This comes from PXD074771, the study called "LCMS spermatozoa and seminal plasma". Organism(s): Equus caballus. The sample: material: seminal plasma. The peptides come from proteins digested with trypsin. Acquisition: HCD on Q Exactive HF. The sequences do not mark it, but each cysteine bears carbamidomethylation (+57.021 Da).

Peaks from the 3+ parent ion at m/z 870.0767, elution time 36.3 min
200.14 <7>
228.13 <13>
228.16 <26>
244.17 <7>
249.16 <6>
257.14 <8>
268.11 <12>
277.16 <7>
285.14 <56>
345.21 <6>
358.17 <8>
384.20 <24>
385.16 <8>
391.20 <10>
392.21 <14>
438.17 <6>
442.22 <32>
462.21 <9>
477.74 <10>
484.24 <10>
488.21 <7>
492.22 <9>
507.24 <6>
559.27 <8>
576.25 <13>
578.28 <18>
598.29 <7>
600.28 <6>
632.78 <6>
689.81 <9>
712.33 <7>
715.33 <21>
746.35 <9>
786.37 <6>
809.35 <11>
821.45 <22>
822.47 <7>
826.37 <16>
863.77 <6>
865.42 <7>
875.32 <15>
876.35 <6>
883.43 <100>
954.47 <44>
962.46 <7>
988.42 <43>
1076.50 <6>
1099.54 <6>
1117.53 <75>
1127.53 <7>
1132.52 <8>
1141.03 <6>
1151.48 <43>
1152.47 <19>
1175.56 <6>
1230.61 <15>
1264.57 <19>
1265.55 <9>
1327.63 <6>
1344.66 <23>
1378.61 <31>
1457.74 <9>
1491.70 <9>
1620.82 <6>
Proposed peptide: FHVSEDCLYLNIYAPAHADTGSK (near certain)
Modified residues: only the fixed ones | Calculated monoisotopic mass: 2607.2064 Da | Mass error: +0.7 ppm | Explained intensity: 72% | Bond coverage: 16 of 22 | Protein: Carboxylic ester hydrolase (CES5A, F7C7A8) | Measured neutral mass: 2607.208 Da
Labelled peaks: y4 (392.21), y5 (507.24), y6 (578.28), y7^2 (358.17), y8 (786.37), y9 (883.43), y9^2 (442.22), y10 (954.47), y10^2 (477.74), y11 (1117.53), y11^2 (559.27), y12 (1230.61), y13 (1344.66), y14 (1457.74), y15 (1620.82), b2 (285.14), b3 (384.20), b5 (600.28), b7^2 (438.17), b8 (988.42), b9 (1151.48), b9^2 (576.25), b10 (1264.57), b10^2 (632.78), b11 (1378.61), b11^2 (689.81), b12 (1491.70), b12^2 (746.35), y9-18 (865.42), y13-17 (1327.63), a2 (257.14), int(LN-28) (200.14), int(LN) (228.13), int(LY-28) (249.16), int(LY) (277.16), int(YLN) (391.20), int(PAHAD) (492.22)